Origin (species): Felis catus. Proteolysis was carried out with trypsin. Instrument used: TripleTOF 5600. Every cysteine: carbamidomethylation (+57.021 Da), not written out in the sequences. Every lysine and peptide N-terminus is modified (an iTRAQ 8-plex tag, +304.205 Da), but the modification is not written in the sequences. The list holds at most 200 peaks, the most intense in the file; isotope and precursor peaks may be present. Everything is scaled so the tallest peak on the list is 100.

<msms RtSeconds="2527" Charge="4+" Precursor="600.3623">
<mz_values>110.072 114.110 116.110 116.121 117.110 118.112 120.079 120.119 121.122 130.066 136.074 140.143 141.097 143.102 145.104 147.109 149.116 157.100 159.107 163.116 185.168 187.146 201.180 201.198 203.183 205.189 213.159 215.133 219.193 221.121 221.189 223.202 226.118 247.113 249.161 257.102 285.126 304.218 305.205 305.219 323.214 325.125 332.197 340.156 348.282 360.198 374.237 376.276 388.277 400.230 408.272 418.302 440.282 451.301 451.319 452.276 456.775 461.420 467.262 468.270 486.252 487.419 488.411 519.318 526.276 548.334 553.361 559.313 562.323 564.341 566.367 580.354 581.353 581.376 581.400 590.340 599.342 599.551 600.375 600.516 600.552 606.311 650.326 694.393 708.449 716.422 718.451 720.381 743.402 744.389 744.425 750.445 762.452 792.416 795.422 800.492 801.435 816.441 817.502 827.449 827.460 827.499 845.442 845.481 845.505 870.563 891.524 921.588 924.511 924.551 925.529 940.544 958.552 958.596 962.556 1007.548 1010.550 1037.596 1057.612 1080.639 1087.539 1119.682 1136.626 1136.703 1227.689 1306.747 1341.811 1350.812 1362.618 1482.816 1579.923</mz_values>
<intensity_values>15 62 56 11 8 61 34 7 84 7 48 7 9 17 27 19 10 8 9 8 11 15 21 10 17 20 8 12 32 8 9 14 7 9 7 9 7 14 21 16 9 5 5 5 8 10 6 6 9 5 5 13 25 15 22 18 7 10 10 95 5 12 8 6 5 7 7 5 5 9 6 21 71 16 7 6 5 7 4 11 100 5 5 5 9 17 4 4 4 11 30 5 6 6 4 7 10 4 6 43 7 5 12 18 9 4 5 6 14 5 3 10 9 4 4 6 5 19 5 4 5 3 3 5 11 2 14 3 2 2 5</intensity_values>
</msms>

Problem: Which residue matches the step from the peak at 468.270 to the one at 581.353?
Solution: The step is 113.083; leucine or isoleucine (L/I) has residue mass 113.084 and matches it.

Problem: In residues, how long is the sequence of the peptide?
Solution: Number of residues: 12.

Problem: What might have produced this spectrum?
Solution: YLYTLVITDKEK
Assignment confidence: 0.99
Next best: nothing close

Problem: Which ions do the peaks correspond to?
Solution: 451.319: y1 | 580.354: y2 | 564.341: y4(2+) | 1341.811: y6 | 468.270: b1 | 581.353: b2 | 744.425: b3 | 845.481: b4 | 958.552: b5 | 1057.612: b6 | 827.460: b4-H2O | 940.544: b5-H2O | 440.282: a1 | 553.361: a2 | 716.422: a3 | 136.074: imm. Y | 114.110: tag reporter | 116.110: tag reporter | 116.121: tag reporter | 117.110: tag reporter | 118.112: tag reporter | 120.119: tag reporter | 121.122: tag reporter

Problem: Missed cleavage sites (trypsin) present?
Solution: 1, C-terminal to K10.